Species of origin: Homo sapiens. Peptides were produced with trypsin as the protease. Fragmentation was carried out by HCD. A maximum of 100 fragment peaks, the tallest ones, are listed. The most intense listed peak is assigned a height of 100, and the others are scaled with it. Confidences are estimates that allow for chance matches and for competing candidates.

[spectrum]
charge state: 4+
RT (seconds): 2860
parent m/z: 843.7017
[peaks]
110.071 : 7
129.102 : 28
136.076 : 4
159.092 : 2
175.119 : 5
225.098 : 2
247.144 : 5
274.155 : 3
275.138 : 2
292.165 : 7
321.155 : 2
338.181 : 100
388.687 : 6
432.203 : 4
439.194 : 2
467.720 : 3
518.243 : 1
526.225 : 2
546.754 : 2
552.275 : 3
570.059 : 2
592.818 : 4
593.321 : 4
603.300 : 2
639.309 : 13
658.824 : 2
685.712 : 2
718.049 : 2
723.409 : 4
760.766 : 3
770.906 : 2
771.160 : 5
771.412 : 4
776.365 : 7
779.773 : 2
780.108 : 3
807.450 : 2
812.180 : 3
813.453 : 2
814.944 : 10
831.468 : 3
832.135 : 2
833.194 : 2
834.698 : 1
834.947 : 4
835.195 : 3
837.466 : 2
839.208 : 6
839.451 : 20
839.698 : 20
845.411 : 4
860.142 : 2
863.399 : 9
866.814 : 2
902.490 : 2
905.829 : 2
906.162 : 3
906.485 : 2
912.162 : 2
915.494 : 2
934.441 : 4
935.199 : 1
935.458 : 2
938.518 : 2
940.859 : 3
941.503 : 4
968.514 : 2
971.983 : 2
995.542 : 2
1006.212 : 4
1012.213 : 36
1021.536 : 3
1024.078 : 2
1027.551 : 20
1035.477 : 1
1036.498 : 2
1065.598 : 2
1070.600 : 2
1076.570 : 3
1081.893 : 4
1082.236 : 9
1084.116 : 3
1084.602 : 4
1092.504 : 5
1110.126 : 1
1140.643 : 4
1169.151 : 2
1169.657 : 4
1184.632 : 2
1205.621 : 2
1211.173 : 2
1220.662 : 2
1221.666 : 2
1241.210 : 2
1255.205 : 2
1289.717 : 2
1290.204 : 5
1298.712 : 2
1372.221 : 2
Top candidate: KYPLIRASYESKGSRGLFILGTASHSVDYR (99%)
Mods: none | Calculated monoisotopic mass: 3370.7786 Da | Precursor error: -0.3 ppm | Protein: FAD-dependent oxidoreductase domain-containing protein 2 (FOXRED2, Q8IWF2) | Species: Homo sapiens | Observed mass: 3370.778 Da
Annotation:
  110.071 imm H
  136.076 imm Y
  175.119 y1
  225.098 internal SH
  274.155 b2-H2O
  275.138 b2-NH3
  292.165 b2
  321.155 y2-NH3
  338.181 y2
  388.687 y6 2+
  432.203 y7 2+
  439.194 internal HSVD
  467.720 y8 2+
  518.243 y9 2+
  546.754 y10 2+
  552.275 y4
  603.300 y11 2+
  639.309 y5
  760.766 b20 3+
  770.906 y28 4+
  771.160 y28 4+ 13C
  771.412 y28 4+ 13C2
  776.365 y6
  779.773 b21 3+
  780.108 b21 3+ 13C
  813.453 b22 3+
  839.208 prec-H2O 4+
  839.451 prec-NH3 4+
  839.698 prec-NH3 4+ 13C
  863.399 y7
  934.441 y8
  968.514 y18 2+
  1012.213 b28 3+
  1027.551 b18 2+
  1035.477 y9
  1081.893 y29 3+
  1082.236 y29 3+ 13C
  1084.116 b19 2+
  1092.504 y10
  1140.643 b20 2+
  1169.151 b21 2+
  1169.657 b21 2+ 13C
  1211.173 b22-NH3 2+
  1221.666 b10
  1255.205 b23 2+
  1289.717 b24-H2O 2+
  1290.204 b24-NH3 2+
  1298.712 b24 2+